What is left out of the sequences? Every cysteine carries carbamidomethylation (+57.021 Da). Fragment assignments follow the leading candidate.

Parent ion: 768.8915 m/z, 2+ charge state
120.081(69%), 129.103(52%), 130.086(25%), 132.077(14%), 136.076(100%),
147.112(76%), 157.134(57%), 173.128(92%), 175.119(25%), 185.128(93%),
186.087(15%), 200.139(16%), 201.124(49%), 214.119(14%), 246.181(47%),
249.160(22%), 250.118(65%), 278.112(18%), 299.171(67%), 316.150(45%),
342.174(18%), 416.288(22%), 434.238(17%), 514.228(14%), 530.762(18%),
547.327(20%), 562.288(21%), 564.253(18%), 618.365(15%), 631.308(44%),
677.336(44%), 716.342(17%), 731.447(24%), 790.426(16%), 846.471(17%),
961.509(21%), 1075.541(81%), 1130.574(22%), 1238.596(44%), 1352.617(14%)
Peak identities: 147.112 -> y1 +K; 246.181 -> y2 +V; 416.288 -> y4 +AV; 547.327 -> y5 +M; 618.365 -> y6 +A; 731.447 -> y7 +L; 846.471 -> y8 +D; 961.509 -> y9 +D; 1075.541 -> y10 +N; 1238.596 -> y11 +Y; 185.128 -> b2 +LA; 299.171 -> b3 +N; 129.103 -> y1-H2O; 130.086 -> y1-NH3; 157.134 -> a2; 186.087 -> int AN; 250.118 -> int NY-CO; 278.112 -> int NY; 136.076 -> imm(Y)
Peptide matches: {"LANYNDDLAMAVVK": "99%"}
Modified residues: none
Formula: C67H109N17O22S
Explained intensity: 59%
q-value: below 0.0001
Stretches of unproven order: L1-A2, A11-V12

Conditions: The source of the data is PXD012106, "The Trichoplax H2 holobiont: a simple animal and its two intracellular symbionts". Sampled organism(s): Trichoplax sp. H2. Sample conditions: material: whole animals. Enzyme used for proteolysis: trypsin. Spectra were acquired by HCD fragmentation; the instrument was Q Exactive.